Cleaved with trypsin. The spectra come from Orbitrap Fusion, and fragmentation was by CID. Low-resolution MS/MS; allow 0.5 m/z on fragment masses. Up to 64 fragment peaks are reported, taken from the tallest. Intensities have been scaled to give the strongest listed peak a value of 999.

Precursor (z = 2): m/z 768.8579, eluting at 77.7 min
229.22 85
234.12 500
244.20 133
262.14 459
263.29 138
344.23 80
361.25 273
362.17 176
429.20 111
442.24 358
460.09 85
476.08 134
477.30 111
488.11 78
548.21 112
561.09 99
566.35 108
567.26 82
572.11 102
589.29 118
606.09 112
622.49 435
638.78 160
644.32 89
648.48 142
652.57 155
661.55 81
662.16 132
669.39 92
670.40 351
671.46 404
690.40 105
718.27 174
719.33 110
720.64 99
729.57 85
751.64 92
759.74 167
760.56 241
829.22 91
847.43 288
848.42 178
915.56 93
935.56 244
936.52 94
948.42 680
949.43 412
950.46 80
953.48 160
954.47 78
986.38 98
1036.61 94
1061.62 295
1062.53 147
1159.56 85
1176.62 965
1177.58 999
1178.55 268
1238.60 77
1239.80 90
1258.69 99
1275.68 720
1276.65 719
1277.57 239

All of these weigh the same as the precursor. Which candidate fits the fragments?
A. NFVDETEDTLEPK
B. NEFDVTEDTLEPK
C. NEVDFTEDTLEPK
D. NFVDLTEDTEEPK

Answer: D

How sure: 99%
Peaks accounted for:
ion	m/z
a2	234.12
y2 or b2-H2O	244.20
b2	262.14
b3-NH3	344.23
b3	361.25
b5	589.29
b6	690.40
y6	718.27
y7	847.43
y7 13C	848.42
y8	948.42
y8 13C	949.43
y9	1061.62
y9 13C	1062.53
y10-NH3	1159.56
y10	1176.62
y11	1275.68
y11 13C	1276.65